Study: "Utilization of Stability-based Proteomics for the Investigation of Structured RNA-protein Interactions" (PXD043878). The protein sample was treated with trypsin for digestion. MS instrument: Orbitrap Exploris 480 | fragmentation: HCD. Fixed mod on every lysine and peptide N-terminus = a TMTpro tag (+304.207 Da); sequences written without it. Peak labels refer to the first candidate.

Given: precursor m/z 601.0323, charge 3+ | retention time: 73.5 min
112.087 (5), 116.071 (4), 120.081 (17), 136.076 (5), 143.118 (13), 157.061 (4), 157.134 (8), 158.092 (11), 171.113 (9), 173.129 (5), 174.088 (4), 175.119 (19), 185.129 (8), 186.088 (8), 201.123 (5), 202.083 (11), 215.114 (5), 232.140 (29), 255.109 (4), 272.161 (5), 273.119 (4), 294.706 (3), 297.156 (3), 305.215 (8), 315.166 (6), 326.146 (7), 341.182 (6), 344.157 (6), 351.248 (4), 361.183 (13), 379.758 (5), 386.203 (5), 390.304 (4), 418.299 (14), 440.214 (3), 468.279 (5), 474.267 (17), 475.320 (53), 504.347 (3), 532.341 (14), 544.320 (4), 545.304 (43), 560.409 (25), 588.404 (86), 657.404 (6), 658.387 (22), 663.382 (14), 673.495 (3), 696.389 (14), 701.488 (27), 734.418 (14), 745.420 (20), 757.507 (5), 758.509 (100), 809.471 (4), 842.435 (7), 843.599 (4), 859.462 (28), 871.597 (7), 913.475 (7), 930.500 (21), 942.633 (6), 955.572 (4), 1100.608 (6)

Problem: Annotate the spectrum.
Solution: 758.509 -> b5, 588.404 -> b3, 475.320 -> b2, 545.304 -> y5, 232.140 -> y2, 859.462 -> y8, 701.488 -> b4, 560.409 -> a3, 658.387 -> y6, 930.500 -> y9, 745.420 -> y7, 175.119 -> y1, 474.267 -> y4, 418.299 -> b1, 143.118 -> internal GL-28, 361.183 -> y3, 158.092 -> y1-17, 202.083 -> internal NS, 171.113 -> internal GL, 186.088 -> internal AN, 305.215 -> cleaved tag, 185.129 -> internal LA, 157.134 -> internal LA-28, 842.435 -> y8-17, 913.475 -> y9-17, 871.597 -> b6, 1100.608 -> y11, 315.166 -> internal NSL, 942.633 -> b7, 344.157 -> y3-17, 215.114 -> y2-17, 386.203 -> internal LANS, 272.161 -> internal SLA, 173.129 -> internal SL-28, 112.087 -> Imm-R-17, 201.123 -> internal SL, 255.109 -> internal ANS-18, 390.304 -> a1, 273.119 -> internal ANS, 174.088 -> internal NS-28, 843.599 -> a6, 297.156 -> internal NSL-18, 673.495 -> a4

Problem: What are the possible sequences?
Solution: LGLLGLANSLAIEGR
Confidence in the match: very high, 99%

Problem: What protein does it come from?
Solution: Peroxisomal multifunctional enzyme type 2 (HSD17B4, P51659), residues 169 to 183.

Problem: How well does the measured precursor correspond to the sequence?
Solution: The calculated m/z comes out at 601.0337, for an error of -2.4 ppm.

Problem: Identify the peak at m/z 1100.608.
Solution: That's y11 at m/z 1100.608, in other words the last 11 residues (GLANSLAIEGR), charge 1+.